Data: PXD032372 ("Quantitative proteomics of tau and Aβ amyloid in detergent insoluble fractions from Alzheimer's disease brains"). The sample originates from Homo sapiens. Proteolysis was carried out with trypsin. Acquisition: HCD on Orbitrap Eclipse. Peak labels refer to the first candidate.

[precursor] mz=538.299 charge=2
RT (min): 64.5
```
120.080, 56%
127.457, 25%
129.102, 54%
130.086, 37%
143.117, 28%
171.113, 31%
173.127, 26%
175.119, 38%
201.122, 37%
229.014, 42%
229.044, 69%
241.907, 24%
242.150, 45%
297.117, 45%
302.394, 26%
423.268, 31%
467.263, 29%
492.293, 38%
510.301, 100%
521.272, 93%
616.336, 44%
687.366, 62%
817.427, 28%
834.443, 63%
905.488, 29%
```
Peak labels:
- y7, 834.443
- y6, 687.366
- immonium F, 120.080
- b3, 242.150
- y5, 616.336
- y1, 175.119
- b2, 171.113
- y8, 905.488
- a2, 143.117
- y7-NH3, 817.427
Best match: GLAFAEIQAR
P(correct): 99%
Modified residues: none
Molecular formula: C48H78N14O14
Theoretical neutral mass: 1074.5822 Da
Explained intensity: 39%
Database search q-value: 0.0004
Protein match: Receptor-type tyrosine-protein phosphatase U (PTPRU, Q92729)
Residues: 389-398